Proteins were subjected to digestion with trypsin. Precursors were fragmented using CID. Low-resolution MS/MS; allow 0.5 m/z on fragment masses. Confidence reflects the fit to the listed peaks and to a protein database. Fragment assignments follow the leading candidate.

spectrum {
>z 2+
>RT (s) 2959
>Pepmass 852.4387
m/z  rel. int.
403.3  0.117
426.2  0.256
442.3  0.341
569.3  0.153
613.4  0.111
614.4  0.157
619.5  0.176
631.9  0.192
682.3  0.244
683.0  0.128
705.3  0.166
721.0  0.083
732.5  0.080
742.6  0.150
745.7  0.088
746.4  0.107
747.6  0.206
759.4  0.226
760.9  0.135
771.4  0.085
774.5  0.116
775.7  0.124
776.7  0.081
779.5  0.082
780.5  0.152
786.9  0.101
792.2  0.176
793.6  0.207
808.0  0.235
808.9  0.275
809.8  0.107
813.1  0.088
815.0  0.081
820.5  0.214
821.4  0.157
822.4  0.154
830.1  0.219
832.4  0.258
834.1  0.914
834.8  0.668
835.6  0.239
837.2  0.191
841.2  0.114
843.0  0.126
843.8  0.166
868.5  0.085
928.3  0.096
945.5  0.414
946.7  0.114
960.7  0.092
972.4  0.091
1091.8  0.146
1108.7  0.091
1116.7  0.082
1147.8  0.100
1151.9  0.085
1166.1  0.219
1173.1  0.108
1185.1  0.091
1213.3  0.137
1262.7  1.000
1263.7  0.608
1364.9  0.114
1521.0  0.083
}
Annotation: 403.3 [y3], 832.4 [y7], 945.5 [y8], 1108.7 [y9], 1262.7 [y11], 631.9 [y11(2+)], 682.3 [y12(2+)], 442.3 [b5], 759.4 [b8], 614.4 [y5-NH3], 843.8 [precursor-H2O(2+)], 946.7 [y8 13C], 1263.7 [y11 13C]
Peptide: ALGVTPGYISNVENNR
Reliability: 0.99
PTMs: none | Mass error: -0.6 ppm | Share of listed intensity explained: 32% | Backbone bonds with an ion: 6 of 15 | Protein: DNA-binding transcriptional regulator, XRE-family HTH domain (SAMN02745229_02004, A0A1M5Z759) | Protein's organism: Butyrivibrio fibrisolvens | Measured neutral mass: 1702.863 Da | Residues the ladder does not order: A1-V4, P6-G7, S10-E13, N14-R16